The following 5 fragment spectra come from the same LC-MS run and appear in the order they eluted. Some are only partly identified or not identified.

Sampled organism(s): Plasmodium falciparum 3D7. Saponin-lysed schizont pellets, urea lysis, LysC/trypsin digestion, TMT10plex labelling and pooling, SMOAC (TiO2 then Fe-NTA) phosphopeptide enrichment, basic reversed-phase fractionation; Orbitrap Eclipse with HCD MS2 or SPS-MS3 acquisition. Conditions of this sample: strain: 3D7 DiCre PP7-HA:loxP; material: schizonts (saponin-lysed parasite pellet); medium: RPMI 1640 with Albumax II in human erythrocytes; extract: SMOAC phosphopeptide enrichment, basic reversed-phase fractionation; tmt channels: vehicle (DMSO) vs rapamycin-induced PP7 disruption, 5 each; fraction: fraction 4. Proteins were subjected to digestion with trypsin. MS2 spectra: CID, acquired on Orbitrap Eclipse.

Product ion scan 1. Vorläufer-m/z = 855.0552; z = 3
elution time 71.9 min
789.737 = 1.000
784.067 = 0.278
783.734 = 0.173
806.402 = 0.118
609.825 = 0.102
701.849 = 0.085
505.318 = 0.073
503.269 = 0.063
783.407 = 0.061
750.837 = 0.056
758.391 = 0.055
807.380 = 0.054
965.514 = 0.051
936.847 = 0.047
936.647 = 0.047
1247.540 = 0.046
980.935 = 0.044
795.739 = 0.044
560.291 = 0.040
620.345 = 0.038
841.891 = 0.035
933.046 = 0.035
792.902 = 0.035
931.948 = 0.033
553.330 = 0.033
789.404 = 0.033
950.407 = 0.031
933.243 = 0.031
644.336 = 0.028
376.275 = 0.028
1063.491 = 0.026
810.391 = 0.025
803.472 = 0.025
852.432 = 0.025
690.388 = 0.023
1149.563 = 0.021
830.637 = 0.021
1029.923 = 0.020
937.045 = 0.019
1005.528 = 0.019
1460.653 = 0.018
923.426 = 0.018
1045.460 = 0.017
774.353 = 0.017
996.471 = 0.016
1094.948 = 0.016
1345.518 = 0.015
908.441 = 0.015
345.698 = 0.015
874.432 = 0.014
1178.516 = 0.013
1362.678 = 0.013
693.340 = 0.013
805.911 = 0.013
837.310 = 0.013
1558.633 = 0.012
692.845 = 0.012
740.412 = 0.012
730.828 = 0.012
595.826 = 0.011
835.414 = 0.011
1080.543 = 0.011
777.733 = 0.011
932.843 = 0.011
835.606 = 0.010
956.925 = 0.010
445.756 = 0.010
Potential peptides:
#1 [+229.1629]-SVHHLSDNVS[+79.9663]DLS[+79.9663]YDEK[+229.1629] (0.99)
Annotation:
y1 376.275
y2 505.318
y3 620.345
y4 783.407
y5 950.407
y6 1063.491
y7 1178.516
y8 1345.518
y10 1558.633
b3 553.330
b4 690.388
b4(2+) 345.698
b5 803.472
b6(2+) 445.756
b7 1005.528
b7(2+) 503.269
b8(2+) 560.291
b9(2+) 609.825
b11(2+) 750.837
b12(2+) 807.380
b15(2+) 1029.923
y5-H3PO4 852.432
y6-H3PO4 965.514
y7-H3PO4 1080.543
y8-H3PO4 1247.540
y10-H3PO4 1460.653
y10-H3PO4(2+) 730.828
y14-H3PO4(2+) 956.925
b10-H3PO4(2+) 644.336
b11-H3PO4(2+) 701.849
b12-H3PO4(2+) 758.391
b13-H3PO4(2+) 841.891
b14-H3PO4(2+) 923.426
b15-H3PO4(2+) 980.935

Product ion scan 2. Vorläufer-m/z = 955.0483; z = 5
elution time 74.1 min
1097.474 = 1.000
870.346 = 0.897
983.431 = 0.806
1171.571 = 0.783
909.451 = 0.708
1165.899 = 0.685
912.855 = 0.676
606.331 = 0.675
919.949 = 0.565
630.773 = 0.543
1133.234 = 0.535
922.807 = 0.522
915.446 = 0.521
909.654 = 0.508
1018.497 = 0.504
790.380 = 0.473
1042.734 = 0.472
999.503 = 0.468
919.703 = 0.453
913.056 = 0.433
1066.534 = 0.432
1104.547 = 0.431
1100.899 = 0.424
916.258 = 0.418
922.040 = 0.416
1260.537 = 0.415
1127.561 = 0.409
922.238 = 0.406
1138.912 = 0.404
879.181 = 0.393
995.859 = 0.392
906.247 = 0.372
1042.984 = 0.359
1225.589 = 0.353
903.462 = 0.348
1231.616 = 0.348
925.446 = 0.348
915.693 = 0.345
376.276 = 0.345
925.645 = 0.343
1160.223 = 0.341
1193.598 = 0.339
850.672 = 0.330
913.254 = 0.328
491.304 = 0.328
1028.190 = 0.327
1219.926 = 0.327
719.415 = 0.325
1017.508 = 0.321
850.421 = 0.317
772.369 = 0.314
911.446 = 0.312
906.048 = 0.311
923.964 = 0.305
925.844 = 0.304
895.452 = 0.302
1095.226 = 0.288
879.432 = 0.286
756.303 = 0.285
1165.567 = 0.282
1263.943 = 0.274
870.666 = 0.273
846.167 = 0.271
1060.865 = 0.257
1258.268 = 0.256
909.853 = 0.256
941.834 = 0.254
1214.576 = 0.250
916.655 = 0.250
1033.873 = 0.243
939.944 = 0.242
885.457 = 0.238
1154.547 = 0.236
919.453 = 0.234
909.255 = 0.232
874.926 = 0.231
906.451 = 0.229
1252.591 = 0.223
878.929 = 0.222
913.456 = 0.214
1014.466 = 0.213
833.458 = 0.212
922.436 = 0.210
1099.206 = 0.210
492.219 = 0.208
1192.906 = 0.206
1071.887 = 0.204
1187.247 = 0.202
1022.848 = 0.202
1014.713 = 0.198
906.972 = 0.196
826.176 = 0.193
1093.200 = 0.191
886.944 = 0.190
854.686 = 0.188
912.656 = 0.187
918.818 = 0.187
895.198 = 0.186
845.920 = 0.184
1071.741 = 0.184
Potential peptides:
#1 [+229.1629]-TS[+79.9663]EENINYNS[+79.9663]NNSNENSVQDK[+229.1629]K[+229.1629]SVEEHNIDDK[+229.1629] (0.20)
#2 [+229.1629]-TS[+79.9663]EENINYNSNNSNENS[+79.9663]VQDK[+229.1629]K[+229.1629]SVEEHNIDDK[+229.1629] (0.20)
#3 [+229.1629]-TS[+79.9663]EENINYNSNNS[+79.9663]NENSVQDK[+229.1629]K[+229.1629]SVEEHNIDDK[+229.1629] (0.20)
#4 [+229.1629]-TS[+79.9663]EENINYNSNNSNENSVQDK[+229.1629]K[+229.1629]S[+79.9663]VEEHNIDDK[+229.1629] (0.15)
#5 anything else (0.25)
These differ only in where the modification sits.
Annotation (top candidate):
y1 376.276
y2 491.304
y3 606.331
y4 719.415
y5 833.458
y25(3+) 1225.589
b4 756.303
b5 870.346
b6 983.431
b7 1097.474
b8 1260.537
b5-H3PO4 772.369
b6-H3PO4 885.457
b7-H3PO4 999.503

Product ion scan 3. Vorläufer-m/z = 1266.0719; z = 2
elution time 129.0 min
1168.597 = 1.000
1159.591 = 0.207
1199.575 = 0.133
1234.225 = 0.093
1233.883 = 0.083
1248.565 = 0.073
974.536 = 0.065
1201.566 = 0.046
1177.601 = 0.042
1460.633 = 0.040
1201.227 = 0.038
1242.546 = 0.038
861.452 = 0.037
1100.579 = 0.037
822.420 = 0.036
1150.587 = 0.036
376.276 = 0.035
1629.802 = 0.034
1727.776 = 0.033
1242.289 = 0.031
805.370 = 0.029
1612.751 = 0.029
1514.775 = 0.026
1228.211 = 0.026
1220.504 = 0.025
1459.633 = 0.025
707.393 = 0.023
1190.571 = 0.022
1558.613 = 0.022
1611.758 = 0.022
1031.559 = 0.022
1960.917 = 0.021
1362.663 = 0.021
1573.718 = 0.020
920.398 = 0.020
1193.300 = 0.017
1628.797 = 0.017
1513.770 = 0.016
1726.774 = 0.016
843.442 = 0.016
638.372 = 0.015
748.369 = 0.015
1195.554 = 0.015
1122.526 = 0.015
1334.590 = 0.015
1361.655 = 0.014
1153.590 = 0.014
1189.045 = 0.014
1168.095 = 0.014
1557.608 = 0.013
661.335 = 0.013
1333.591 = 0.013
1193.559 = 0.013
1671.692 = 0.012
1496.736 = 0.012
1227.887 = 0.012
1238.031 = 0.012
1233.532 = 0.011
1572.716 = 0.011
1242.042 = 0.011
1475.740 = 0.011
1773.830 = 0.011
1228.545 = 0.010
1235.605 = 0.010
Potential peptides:
#1 [+229.1629]-DQSTSIIGS[+79.9663]LGQDDS[+79.9663]FDK[+229.1629] (0.99)
Annotation:
y1 376.276
y3 638.372
y4 805.370
y5 920.398
y8 1220.504
y9 1333.591
y11 1557.608
b4 661.335
b5 748.369
b6 861.452
b7 974.536
b8 1031.559
b13 1611.758
b14 1726.774
y4-H3PO4 707.393
y5-H3PO4 822.420
y8-H3PO4 1122.526
y9-H3PO4 1235.605
y11-H3PO4 1459.633
y12-H3PO4 1572.716
y16-H3PO4 1960.917
b6-H2O 843.442
b9-H3PO4 1100.579
b13-H3PO4 1513.770
b14-H3PO4 1628.797
y9 M+1 1334.590
y11-H3PO4 M+1 1460.633
b13-H3PO4 M+1 1514.775
y11 M+1 1558.613
y12-H3PO4 M+1 1573.718
b13 M+1 1612.751
b14 M+1 1727.776

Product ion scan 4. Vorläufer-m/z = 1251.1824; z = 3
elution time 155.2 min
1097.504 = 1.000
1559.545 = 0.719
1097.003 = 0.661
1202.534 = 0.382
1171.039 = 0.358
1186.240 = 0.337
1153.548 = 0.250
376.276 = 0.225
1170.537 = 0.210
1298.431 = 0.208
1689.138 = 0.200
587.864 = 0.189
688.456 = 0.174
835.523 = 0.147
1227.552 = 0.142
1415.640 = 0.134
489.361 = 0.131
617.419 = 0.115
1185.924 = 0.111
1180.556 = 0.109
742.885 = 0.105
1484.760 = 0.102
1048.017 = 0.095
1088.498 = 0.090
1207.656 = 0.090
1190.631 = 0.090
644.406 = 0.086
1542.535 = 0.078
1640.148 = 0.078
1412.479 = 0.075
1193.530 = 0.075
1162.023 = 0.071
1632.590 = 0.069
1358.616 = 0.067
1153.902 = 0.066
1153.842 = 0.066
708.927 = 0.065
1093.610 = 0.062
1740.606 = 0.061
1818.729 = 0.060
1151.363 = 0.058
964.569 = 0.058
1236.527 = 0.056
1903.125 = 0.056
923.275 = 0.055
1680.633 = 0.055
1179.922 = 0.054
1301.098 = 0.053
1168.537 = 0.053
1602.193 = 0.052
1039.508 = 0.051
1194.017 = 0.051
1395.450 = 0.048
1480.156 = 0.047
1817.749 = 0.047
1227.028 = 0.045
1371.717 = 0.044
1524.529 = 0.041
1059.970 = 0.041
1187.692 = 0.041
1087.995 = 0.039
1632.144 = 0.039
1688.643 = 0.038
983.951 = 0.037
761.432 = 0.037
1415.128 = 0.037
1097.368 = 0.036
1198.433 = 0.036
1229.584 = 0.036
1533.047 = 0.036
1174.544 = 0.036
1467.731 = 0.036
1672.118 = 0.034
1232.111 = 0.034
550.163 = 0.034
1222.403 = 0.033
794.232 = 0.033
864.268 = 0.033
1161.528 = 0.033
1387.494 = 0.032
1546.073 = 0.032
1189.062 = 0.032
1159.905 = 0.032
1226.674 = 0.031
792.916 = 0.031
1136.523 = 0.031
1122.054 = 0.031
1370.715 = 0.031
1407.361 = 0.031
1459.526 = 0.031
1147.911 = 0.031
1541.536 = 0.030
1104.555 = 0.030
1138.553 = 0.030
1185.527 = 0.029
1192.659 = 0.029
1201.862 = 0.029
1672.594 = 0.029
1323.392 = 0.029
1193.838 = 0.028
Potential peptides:
#1 [+42.0106]-MDNM[+15.9949]DEENNFNFPES[+79.9663]SEVNYNEEFAQIK[+229.1629] (0.55)
#2 [+42.0106]-M[+15.9949]DNMDEENNFNFPESS[+79.9663]EVNYNEEFAQIK[+229.1629] (0.25)
#3 [+42.0106]-M[+15.9949]DNMDEENNFNFPES[+79.9663]SEVNYNEEFAQIK[+229.1629] (0.20)
These differ only in where the modification sits.
Annotation (top candidate):
y1 376.276
y2 489.361
y3 617.419
y4 688.456
y5 835.523
y6 964.569
y7 1093.610
y8 1207.656
y9 1370.715
y10 1484.760
y10(2+) 742.885
y14(2+) 983.951
y16(2+) 1097.003
y17(2+) 1170.537
y18(2+) 1227.552
y19(2+) 1301.098
y21(2+) 1415.128
b4 550.163
b6 794.232
b7 923.275
b9 1151.363
b10 1298.431
b11 1412.479
b12 1559.545
y8-NH3 1190.631
y10-NH3 1467.731
y16-H3PO4(2+) 1048.017
y16-H2O(2+) 1087.995
y16-NH3(2+) 1088.498
y17-H2O(2+) 1161.528
y17-NH3(2+) 1162.023
b11-NH3 1395.450
b12-H2O 1541.536
y16(2+) M+1 1097.504
y17(2+) M+1 1171.039
y9 M+1 1371.717

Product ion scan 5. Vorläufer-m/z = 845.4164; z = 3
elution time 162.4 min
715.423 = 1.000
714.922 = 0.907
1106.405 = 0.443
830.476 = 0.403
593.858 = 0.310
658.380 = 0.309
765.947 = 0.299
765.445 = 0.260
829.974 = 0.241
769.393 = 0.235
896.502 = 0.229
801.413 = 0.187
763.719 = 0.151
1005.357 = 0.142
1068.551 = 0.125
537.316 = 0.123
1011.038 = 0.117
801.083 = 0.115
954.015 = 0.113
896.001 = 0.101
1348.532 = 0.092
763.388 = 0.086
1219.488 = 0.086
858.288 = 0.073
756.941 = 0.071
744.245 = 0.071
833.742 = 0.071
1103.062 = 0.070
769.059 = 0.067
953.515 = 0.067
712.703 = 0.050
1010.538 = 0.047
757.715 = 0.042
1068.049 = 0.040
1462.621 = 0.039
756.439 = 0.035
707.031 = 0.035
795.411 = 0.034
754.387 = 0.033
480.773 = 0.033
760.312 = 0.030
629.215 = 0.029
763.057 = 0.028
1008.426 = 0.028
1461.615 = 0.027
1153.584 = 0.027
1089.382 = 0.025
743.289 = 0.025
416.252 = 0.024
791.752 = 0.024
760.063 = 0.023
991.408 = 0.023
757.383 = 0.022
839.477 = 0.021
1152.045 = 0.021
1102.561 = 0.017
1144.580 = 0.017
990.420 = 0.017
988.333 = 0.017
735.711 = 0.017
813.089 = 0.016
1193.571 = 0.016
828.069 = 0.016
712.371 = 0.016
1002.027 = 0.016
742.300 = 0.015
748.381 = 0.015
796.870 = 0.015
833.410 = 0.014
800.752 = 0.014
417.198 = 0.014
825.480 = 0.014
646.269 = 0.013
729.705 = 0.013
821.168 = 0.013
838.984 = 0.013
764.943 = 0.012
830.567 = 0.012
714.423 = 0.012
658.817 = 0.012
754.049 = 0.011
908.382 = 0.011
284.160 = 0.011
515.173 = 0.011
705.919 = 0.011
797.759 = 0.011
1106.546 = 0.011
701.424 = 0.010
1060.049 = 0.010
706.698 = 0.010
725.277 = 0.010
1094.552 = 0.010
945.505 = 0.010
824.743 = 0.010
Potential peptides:
#1 [+229.1629]-EK[+229.1629]DEIIEITFNDNDS[+79.9663]TI (0.85)
#2 [+229.1629]-EK[+229.1629]DEIIEITFNDNDST[+79.9663]I (0.10)
These differ only in where the modification sits.
Annotation (top candidate):
y4 515.173
y5 629.215
y6 744.245
y7 858.288
y8 1005.357
y9 1106.405
y10 1219.488
y11 1348.532
y12 1461.615
b3(2+) 416.252
b4(2+) 480.773
b5(2+) 537.316
b6(2+) 593.858
b7(2+) 658.380
b8(2+) 714.922
b9(2+) 765.445
b10(2+) 838.984
b11(2+) 896.001
b12(2+) 953.515
b13(2+) 1010.538
b14(2+) 1068.049
y4-H3PO4 417.198
y6-H3PO4 646.269
y7-H3PO4 760.312
y8-NH3 988.333
y9-H3PO4 1008.426
y9-NH3 1089.382
b8-H2O(2+) 705.919
b9-H2O(2+) 756.439
b10-H2O(2+) 829.974
b13-NH3(2+) 1002.027
b15-H3PO4(2+) 1102.561
int. K[+229.1629]DEI 715.423
b9(2+) M+1 765.947
b10-H2O(2+) M+1 830.476
b12(2+) M+1 954.015
y12 M+1 1462.621